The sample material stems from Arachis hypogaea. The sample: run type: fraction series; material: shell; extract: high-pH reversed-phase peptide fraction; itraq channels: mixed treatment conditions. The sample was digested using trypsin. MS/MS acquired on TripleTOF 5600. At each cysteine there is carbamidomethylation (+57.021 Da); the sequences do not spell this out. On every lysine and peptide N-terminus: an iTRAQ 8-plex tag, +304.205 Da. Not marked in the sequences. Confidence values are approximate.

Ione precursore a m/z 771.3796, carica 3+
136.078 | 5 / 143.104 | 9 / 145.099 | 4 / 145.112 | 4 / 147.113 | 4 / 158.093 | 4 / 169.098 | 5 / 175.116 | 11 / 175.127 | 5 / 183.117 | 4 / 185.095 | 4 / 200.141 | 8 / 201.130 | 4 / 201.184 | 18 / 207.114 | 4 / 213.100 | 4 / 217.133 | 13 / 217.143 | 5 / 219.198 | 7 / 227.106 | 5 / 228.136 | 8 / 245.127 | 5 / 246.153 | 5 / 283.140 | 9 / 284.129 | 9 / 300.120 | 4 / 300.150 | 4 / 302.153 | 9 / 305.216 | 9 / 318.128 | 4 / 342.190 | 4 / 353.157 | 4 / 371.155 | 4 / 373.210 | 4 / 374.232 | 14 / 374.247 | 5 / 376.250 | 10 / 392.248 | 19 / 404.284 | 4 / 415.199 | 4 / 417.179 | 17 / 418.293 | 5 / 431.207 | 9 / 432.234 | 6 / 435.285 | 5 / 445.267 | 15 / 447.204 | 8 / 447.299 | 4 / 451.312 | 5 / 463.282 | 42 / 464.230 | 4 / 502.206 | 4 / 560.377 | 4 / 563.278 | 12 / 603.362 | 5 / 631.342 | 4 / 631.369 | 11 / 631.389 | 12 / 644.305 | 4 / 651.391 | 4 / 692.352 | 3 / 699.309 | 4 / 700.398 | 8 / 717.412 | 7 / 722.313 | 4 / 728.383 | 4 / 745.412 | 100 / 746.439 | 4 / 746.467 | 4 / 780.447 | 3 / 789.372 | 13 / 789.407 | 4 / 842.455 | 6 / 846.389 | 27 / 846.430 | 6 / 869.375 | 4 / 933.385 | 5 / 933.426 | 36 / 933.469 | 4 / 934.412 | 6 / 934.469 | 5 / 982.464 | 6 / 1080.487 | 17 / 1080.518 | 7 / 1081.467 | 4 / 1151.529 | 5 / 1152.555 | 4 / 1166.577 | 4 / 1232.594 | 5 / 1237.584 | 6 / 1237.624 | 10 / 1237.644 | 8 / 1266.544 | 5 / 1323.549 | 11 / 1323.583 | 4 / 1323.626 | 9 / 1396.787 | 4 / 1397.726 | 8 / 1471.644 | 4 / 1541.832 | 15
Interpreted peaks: y1 +R at 175.12 | y2 +A at 246.15 | y3 +W at 432.23 | y4 +M at 563.28 | y6 +PE at 789.37 | y7 +G at 846.39 | y8 +S at 933.43 | y9 +F at 1080.49 | y10 +A at 1151.53 | y11 +D at 1266.54 | y12 +G at 1323.58 | b1 +S at 392.25 | b2 +A at 463.28 | b4 +PA at 631.37 | b5 +N at 745.41 | b6 +P at 842.46 | y1-NH3 at 158.09 | b2-H2O at 445.27 | b5-NH3 at 728.38 | a2 at 435.29 | int. AP at 169.10 | int. PF-CO at 217.13 | int. PF at 245.13 | int. PAN at 283.14 | int. MW at 318.13 | int. SGPE at 371.16 | int. PFGD at 417.18
Top candidate: SAPANPFGDAFSGPEMWAR
Certainty: 0.99
Molecular formula: C97[13C]7H150N27[15N]O30S; Calculated monoisotopic mass: 2311.0999 Da; Error: +7.4 ppm; Matched intensity: 48%; Bonds covered: 16 of 18; Precursor neutral mass: 2311.117 Da